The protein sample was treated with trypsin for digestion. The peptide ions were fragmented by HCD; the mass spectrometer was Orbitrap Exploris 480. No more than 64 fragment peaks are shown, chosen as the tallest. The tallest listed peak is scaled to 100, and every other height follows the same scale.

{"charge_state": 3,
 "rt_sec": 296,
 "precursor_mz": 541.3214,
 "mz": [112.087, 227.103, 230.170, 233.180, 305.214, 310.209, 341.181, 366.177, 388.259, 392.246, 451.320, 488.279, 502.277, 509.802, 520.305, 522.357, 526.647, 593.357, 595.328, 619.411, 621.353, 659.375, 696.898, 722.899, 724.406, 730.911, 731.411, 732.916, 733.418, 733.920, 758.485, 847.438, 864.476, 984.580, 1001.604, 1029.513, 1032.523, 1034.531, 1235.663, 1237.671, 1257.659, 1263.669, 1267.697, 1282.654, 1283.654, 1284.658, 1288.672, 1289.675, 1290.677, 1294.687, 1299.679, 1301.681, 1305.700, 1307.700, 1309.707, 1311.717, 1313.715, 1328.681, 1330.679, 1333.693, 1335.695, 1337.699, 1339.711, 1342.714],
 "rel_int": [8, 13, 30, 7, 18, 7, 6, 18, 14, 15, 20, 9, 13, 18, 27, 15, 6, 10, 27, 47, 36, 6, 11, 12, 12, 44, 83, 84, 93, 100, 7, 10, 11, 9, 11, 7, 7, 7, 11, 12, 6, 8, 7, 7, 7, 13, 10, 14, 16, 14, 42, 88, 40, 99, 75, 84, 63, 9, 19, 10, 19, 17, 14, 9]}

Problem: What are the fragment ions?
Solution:
451.320 y1+ +K(+304.21)
522.357 y2+ +A
619.411 y3+ +P
310.209 y3++
388.259 y4++ +R
1001.604 y6+ +PE
392.246 b1+ +(+304.21)-S
520.305 b2+ +Q
621.353 b3+ +T
502.277 b6++ +PER
758.485 y4-NH3+
984.580 y6-NH3+
593.357 a3+
112.087 immonium R-NH3
305.214 whole tag

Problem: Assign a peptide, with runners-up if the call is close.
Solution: (+304.21)-SQTPERPAK(+304.21) (confidence 99%)